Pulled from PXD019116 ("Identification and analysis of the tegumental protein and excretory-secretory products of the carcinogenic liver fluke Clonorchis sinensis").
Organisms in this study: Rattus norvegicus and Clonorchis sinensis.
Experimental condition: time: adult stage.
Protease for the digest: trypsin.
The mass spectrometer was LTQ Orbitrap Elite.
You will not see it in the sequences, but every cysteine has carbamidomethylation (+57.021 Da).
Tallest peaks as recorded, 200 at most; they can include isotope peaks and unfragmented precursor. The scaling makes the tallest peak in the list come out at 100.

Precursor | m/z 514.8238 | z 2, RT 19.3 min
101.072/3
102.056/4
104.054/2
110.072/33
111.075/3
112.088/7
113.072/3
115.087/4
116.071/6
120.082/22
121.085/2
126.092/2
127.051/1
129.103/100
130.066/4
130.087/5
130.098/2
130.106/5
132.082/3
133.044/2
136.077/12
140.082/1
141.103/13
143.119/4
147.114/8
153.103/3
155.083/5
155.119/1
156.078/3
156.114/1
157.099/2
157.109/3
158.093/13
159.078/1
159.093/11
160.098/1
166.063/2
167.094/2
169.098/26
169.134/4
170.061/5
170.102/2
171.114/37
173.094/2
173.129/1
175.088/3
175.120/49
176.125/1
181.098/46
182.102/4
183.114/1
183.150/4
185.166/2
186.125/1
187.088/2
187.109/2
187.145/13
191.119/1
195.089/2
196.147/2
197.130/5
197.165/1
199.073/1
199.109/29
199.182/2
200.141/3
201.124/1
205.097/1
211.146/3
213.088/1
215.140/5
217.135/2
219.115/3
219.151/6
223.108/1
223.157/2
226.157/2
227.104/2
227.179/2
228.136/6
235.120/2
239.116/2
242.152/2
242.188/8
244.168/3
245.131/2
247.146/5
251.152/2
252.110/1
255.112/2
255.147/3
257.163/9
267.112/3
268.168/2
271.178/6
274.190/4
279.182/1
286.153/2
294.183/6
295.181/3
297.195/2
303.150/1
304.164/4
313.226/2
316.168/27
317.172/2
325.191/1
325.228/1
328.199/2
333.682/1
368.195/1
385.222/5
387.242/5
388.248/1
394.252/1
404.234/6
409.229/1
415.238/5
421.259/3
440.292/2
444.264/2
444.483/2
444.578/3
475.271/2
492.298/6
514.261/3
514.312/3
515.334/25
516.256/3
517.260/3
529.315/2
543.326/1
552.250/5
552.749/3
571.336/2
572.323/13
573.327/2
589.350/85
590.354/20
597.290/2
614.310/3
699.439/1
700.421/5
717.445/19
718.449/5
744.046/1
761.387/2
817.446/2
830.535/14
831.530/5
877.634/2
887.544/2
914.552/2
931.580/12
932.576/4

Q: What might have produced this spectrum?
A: PTLKPAFVR (0.99)

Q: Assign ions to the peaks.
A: 112.088 immonium R-NH3, 120.082 immonium F, 121.085 immonium F 13C, 141.103 PA-CO internal, 157.109 y1-H2O, 158.093 y1-NH3, 169.098 PA internal, 170.102 PA internal 13C, 171.114 a2, 175.120 y1, 176.125 y1 13C, 181.098 b2-H2O, 182.102 b2-H2O 13C, 187.145 TL-CO internal, 191.119 AF-CO internal, 197.130 TL-H2O internal, 199.109 b2, 215.140 TL internal, 219.115 AF internal, 219.151 FV-CO internal, 226.157 KP internal, 242.188 LK internal, 247.146 FV internal, 257.163 y2-NH3, 274.190 y2, 294.183 b3-H2O, 295.181 y5^2+, 297.195 KPA internal, 316.168 PAF internal, 317.172 PAF internal 13C, 404.234 y3-NH3, 415.238 PAFV internal, 421.259 y3, 440.292 b4, 444.264 KPAF internal, 475.271 y4-NH3, 492.298 y4, 572.323 y5-NH3, 573.327 y5-NH3 13C, 589.350 y5, 590.354 y5 13C, 700.421 y6-NH3, 717.445 y6, 718.449 y6 13C, 830.535 y7, 914.552 y8-NH3, 931.580 y8, 932.576 y8 13C

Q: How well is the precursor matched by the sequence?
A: Taking 514.8162 as the calculated m/z, the error equals +14.8 ppm.

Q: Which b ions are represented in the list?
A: b2 and b4.